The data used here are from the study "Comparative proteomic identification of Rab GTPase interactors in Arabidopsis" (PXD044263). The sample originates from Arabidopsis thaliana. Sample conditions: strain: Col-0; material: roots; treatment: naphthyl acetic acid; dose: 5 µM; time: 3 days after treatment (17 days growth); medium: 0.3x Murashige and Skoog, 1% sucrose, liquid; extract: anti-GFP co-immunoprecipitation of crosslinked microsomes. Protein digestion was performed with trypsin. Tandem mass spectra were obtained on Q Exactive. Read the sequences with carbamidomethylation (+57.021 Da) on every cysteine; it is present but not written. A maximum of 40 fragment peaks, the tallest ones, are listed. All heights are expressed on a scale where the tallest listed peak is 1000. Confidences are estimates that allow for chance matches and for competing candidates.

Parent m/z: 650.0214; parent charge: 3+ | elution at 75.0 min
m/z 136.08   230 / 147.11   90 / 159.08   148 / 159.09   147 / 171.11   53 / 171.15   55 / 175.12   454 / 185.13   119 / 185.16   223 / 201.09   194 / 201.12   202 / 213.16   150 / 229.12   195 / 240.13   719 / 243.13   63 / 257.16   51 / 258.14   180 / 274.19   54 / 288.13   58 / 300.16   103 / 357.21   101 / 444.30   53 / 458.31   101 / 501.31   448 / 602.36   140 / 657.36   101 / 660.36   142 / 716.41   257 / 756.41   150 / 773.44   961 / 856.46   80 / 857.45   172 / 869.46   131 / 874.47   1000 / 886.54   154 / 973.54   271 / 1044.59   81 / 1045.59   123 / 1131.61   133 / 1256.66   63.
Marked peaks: y1 175.12 | y2 274.19 | y4 444.30 | y5 501.31 | y6 602.36 | y7 716.41 | y8 773.44 | y9 874.47 | y10 973.54 | y11 1044.59 | y12 1131.61 | b2 159.08 | b3 258.14 | b4 357.21 | y2-NH3 257.16 | y8-NH3 756.41 | y9-H2O 856.46 | y9-NH3 857.45 | b3-H2O 240.13 | int(AV) 171.11 | int(LA) 185.13 | int(VL-CO) 185.16 | int(AE) 201.09 | int(TV) 201.12 | int(VL) 213.16
Proposed peptide: GTVVLAEFSAVTGNTGAVVR 0.99
Modifications: none; Precursor mass error: -0.1 ppm; Bonds covered: 14 of 19; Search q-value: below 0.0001; Protein's organism: Arabidopsis thaliana